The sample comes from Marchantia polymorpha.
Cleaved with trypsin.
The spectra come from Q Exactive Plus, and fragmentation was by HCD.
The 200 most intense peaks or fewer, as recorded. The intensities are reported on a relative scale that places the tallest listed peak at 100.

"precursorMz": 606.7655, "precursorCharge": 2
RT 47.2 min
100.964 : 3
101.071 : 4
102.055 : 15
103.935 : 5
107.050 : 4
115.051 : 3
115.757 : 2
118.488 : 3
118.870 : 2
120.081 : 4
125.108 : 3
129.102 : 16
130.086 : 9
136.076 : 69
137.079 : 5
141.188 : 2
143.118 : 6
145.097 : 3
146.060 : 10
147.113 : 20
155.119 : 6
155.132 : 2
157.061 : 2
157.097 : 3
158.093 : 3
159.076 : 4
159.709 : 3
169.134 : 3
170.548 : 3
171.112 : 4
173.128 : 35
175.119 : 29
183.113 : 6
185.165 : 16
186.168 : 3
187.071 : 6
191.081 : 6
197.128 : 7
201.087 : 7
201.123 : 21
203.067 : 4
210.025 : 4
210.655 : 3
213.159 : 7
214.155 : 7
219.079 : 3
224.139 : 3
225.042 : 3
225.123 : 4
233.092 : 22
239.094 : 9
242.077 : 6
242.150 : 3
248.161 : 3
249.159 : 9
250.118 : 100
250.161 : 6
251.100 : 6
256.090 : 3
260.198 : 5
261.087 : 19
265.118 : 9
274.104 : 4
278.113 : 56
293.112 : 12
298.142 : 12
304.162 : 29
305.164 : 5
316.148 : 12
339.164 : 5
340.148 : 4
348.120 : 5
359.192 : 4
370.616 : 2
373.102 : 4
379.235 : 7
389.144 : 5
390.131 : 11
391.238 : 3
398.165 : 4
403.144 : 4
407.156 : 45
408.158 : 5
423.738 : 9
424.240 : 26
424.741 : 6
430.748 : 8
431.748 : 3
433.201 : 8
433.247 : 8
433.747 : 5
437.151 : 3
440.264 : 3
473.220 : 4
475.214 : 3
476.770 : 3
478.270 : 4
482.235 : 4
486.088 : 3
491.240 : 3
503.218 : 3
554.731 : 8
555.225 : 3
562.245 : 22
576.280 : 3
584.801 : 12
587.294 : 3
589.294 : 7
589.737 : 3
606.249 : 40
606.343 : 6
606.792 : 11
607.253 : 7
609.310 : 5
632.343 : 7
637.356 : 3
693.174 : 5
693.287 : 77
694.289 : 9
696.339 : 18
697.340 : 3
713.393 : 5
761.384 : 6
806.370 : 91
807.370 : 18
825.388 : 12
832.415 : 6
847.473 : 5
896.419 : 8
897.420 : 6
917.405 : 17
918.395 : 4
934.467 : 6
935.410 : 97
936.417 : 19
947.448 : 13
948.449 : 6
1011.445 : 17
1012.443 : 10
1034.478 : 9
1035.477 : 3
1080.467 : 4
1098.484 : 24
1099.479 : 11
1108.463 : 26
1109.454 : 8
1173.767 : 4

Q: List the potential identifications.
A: NYEIMEEER - 99%

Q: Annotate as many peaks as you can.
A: {"102.055": "imm. E", "136.076": "imm. Y", "137.079": "imm. Y 13C", "158.093": "y1-NH3", "175.119": "y1", "250.118": "a2", "261.087": "b2-NH3", "265.118": "int. YE-CO", "278.113": "b2", "293.112": "int. YE", "304.162": "y2", "305.164": "y2 13C", "389.144": "b3-H2O", "390.131": "b3-NH3", "407.156": "b3", "408.158": "b3 13C", "433.201": "y3", "503.218": "b4-NH3", "562.245": "y4", "693.287": "y5", "694.289": "y5 13C", "806.370": "y6", "807.370": "y6 13C", "917.405": "y7-H2O", "918.395": "y7-NH3", "935.410": "y7", "936.417": "y7 13C", "1080.467": "y8-H2O", "1098.484": "y8", "1099.479": "y8 13C"}

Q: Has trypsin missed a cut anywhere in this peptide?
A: Zero.

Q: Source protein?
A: Band 7 domain-containing protein (AXG93_1793s1200, A0A176WG14), residues 241 to 249 (shared; other genes: 1).

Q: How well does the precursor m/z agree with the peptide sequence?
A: Error +3.0 ppm vs. calculated m/z 606.7637.